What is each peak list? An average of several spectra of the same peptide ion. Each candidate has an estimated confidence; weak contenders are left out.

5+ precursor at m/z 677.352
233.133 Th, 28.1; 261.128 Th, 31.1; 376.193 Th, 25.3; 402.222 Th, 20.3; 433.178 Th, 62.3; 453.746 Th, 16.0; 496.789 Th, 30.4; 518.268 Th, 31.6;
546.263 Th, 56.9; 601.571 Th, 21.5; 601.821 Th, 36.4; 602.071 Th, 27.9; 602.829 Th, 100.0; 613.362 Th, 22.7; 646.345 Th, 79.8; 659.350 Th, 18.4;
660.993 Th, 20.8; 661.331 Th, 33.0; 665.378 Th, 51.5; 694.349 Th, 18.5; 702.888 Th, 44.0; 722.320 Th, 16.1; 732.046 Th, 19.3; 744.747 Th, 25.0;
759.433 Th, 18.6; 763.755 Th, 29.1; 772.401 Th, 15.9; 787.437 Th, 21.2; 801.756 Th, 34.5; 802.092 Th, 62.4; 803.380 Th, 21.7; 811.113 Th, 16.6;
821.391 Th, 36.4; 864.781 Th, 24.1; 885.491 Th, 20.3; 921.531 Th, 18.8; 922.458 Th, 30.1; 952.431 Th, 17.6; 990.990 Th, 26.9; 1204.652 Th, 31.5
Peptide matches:
1) FGISEGMVMAAGPGGKDIFLLSPDAGAKPGHQVK (90%)
Modifications: none
Chemical formula: C151H240N40O44S2
Monoisotopic mass: 3381.7214 Da
Backbone bonds with an ion: 14 of 33
Protein: Methionine--tRNA ligase (metG, P00959)
Position in protein: 644-677
Organism: Escherichia coli
Assignments:
DIF internal: 376.19
y12+++: 402.22
y10++: 496.79
y12++: 602.83
y13++: 646.35
y6: 665.38
y14++: 702.89
b7: 722.32
y22+++: 744.75
y15++: 759.43
y23+++: 763.76
y24+++: 787.44
b17++: 803.38
y25+++: 811.11
b8: 821.39
y9: 921.53
b9: 952.43
y12: 1204.65

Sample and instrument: Sample species: Escherichia coli. Frag. method: HCD.